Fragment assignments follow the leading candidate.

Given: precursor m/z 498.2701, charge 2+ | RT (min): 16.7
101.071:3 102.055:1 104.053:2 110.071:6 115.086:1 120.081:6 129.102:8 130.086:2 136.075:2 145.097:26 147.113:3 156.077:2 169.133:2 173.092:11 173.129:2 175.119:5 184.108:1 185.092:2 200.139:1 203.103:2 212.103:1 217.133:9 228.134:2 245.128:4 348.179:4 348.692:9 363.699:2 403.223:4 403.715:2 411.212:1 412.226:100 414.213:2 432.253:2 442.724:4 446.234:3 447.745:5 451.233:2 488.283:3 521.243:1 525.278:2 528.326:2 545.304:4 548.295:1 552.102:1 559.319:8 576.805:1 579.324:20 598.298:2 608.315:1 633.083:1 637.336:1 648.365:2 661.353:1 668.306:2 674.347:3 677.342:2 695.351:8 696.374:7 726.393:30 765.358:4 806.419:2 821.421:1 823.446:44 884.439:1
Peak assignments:
ion	m/z
y6++	412.226
y6	823.446
y5	726.393
a2	145.097
y4	579.324
b2	173.092
PF-CO internal	217.133
y1-H2O	129.102
immonium F	120.081
y7++	447.745
PF internal	245.128
y6-H2O++	403.223
y1	147.113
y6-NH3	806.419
y6-NH3++	403.715
y1-NH3	130.086
PFFRE internal	677.342
y5++	363.699
y3	432.253
PFFR internal	548.295
immonium E	102.055
Interpretation: TAPFFREK
Certainty: firm, 99%
Modifications: none; Elemental formula: C47H70N12O12; Error: +2.0 ppm; Protein: Glycosyl transferase group 1 (Amuc_0637, B2UPJ7); Species: Akkermansia muciniphila; Measured neutral mass: 994.526 Da; Residues whose order the peaks leave open: R6-E7

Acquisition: The origin of the sample is Akkermansia muciniphila ATCC BAA-835. Sample conditions: strain: MucT (ATCC BAA-835); material: cells; medium: basal medium; treatment: vehicle control; time: 21 h. Digestion enzyme: trypsin. The mass spectrometer used was Orbitrap Exploris 480, with HCD as the fragmentation method.